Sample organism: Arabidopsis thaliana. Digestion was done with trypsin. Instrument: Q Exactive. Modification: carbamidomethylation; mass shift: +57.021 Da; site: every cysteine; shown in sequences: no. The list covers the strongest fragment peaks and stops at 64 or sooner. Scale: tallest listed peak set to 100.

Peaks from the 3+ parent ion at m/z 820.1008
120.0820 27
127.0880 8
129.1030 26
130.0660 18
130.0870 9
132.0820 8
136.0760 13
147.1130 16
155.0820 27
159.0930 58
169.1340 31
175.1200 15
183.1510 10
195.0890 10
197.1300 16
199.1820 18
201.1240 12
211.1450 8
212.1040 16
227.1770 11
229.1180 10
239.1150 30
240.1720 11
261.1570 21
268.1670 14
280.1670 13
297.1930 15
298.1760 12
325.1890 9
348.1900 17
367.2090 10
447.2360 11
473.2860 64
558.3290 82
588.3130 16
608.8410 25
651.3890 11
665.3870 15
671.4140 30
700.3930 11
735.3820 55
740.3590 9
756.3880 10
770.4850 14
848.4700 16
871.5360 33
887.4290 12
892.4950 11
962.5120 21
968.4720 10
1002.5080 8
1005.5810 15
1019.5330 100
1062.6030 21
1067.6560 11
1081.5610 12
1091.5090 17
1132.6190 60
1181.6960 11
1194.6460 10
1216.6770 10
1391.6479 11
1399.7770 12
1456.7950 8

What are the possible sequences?
YLGHSTIDFGWGGPVTVLPLSNK, 99%

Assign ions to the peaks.
120.08 imm. F
129.10 y1-H2O
130.09 y1-NH3
136.08 imm. Y
147.11 y1
159.09 imm. W
212.10 internal GGP
261.16 y2
280.17 internal PVT-H2O
298.18 internal PVT
348.19 y3
558.33 y5
671.41 y6
770.49 y7
871.54 y8
887.43 b8
1067.66 y10
1091.51 b10
1181.70 y12
1391.65 b13

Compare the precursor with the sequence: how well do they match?
Referenced to the computed m/z of 820.0970, the error is +4.6 ppm.

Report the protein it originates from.
F1K23.12 (Q9SHQ0), residues 373 to 395 (other genes whose proteins hold it: 2).